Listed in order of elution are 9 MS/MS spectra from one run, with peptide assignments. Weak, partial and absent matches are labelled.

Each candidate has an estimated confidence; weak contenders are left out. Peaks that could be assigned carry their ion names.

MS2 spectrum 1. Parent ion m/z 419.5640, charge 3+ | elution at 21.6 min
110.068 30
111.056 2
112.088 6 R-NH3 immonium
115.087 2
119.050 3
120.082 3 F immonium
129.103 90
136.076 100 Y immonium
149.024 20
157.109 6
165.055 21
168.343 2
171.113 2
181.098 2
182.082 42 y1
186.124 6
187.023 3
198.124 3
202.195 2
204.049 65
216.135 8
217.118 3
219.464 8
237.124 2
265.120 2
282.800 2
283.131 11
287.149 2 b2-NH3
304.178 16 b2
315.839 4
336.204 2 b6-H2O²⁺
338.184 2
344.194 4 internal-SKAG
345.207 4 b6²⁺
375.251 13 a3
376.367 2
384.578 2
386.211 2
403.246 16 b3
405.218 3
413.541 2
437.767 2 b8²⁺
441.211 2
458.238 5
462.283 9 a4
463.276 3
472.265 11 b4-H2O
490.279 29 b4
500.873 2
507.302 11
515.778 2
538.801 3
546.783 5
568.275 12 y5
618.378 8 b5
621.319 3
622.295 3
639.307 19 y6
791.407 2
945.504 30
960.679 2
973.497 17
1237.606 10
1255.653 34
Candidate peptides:
#1 RFVSKAGKSNY (near certain, 99%)
Mass error: +2.3 ppm | Share of listed intensity explained: 40% | Bond coverage: 7 of 10

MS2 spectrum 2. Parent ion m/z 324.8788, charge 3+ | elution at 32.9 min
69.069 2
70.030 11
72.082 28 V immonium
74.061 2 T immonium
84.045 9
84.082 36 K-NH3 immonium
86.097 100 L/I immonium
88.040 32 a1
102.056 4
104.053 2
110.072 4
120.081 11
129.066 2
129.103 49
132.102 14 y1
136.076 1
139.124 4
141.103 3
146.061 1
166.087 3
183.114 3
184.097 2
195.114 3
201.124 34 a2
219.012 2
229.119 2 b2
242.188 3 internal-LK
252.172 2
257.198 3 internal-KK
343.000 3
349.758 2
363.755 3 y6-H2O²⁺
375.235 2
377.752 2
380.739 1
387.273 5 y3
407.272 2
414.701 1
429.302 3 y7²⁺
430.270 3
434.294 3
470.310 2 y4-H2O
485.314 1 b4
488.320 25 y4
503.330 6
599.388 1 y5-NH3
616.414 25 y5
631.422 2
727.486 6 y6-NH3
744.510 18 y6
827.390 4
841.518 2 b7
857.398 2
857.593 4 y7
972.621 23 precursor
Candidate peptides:
#1 DLKKTRVL (very likely, 90%)
#2 IDKKISRL (long shot, 5%)
Mass error: +1.9 ppm | Share of listed intensity explained: 71% | Bond coverage: 6 of 7

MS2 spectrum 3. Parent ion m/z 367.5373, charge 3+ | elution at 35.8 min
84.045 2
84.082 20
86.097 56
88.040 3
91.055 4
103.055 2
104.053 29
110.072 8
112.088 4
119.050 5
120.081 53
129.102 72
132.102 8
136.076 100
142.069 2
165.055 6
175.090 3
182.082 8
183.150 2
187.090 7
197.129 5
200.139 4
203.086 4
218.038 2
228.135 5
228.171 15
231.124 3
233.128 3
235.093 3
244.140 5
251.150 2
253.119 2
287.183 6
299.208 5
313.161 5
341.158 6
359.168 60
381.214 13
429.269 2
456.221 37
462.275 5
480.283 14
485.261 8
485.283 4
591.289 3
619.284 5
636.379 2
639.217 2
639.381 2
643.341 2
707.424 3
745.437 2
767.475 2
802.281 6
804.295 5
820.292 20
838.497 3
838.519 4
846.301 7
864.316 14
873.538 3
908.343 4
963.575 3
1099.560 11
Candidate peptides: not identified

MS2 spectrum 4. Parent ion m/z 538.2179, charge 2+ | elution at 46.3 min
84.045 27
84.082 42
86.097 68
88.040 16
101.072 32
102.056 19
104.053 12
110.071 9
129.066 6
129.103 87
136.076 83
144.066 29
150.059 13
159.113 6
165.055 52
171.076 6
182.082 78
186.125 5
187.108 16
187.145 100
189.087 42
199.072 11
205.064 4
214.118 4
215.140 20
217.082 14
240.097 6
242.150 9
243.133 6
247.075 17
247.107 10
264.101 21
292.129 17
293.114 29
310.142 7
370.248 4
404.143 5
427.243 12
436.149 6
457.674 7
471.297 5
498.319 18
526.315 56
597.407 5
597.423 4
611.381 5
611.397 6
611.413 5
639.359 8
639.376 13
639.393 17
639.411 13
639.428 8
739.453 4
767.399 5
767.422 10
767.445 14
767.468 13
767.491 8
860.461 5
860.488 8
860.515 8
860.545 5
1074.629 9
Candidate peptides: not identified

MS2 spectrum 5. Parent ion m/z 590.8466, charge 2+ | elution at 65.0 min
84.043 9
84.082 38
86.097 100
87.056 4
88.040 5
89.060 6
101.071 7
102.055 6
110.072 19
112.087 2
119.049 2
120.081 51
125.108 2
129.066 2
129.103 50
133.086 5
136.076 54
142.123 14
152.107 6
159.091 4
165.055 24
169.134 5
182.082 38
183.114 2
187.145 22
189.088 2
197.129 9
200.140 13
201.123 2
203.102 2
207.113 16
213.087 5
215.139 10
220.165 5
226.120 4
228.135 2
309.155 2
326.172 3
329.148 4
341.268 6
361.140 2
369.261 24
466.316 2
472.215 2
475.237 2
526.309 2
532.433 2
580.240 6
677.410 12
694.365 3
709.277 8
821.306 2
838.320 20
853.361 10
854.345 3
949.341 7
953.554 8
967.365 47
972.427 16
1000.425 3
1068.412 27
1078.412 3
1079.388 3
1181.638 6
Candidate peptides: none found

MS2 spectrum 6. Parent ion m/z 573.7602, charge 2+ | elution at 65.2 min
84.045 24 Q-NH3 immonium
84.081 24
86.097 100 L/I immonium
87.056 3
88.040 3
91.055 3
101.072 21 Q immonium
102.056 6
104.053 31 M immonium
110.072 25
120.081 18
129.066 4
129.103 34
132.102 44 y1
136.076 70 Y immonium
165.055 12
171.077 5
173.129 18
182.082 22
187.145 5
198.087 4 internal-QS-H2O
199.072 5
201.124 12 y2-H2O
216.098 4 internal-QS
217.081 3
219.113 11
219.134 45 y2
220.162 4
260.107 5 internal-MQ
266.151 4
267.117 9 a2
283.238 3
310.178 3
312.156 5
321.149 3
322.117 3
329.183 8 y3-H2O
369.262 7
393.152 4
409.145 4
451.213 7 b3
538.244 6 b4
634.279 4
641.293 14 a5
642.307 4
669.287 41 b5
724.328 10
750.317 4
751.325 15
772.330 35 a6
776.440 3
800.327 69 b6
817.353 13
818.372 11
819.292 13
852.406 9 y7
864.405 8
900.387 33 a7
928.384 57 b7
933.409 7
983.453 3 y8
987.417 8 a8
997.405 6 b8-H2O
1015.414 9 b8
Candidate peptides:
#1 YMRSMMQSL (near certain, 99%)
Mass error: +2.3 ppm | Share of listed intensity explained: 67% | Bond coverage: 8 of 8

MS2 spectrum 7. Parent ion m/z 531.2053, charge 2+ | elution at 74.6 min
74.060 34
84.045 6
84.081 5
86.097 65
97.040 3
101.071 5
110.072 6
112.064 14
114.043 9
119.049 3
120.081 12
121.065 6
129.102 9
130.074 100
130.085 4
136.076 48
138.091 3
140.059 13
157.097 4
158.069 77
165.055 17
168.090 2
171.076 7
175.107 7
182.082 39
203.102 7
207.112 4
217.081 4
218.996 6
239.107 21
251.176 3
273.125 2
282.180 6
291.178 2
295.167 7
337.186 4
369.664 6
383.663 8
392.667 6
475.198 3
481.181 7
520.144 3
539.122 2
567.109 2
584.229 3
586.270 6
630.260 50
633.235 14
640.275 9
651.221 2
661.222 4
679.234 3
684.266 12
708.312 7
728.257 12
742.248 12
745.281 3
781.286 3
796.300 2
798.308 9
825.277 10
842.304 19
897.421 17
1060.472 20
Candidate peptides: no peptide assigned

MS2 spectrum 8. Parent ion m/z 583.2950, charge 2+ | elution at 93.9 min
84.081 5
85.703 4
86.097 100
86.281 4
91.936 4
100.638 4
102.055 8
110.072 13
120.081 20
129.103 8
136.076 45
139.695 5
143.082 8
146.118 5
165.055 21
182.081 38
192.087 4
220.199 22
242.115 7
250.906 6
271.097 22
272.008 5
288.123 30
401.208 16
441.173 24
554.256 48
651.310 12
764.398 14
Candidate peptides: not identified

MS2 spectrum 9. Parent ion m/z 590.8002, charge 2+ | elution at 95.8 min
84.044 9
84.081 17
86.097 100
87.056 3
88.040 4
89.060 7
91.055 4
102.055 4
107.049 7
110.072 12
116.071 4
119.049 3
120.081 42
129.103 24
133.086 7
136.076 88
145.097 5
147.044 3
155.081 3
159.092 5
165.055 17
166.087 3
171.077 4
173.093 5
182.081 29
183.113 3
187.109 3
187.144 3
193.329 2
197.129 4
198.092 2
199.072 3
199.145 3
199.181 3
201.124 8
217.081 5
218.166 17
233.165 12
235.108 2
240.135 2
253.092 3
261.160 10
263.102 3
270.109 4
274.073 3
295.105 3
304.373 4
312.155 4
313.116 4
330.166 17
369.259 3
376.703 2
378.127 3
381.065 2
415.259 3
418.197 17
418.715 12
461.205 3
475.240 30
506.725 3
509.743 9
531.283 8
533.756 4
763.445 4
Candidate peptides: unassigned

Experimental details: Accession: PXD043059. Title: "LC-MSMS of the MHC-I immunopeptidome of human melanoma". The sample was sourced from Homo sapiens. The study maps the MHC class I immunopeptidome of human melanoma to identify tumor antigens for immunotherapy. HLA class I-bound peptides were immunopurified and sequenced by LC-MS/MS, and the peptides were identified against sample-specific databases built from RNA-sequencing. The deposited runs come from several melanoma samples (cell lines or tumor tissues), each injected once or twice, with no treatment groups. Sample details: extract: MHC class I immunoprecipitated peptides. No protease digestion was performed before the peptides were measured. Analysis was carried out on orbitrap.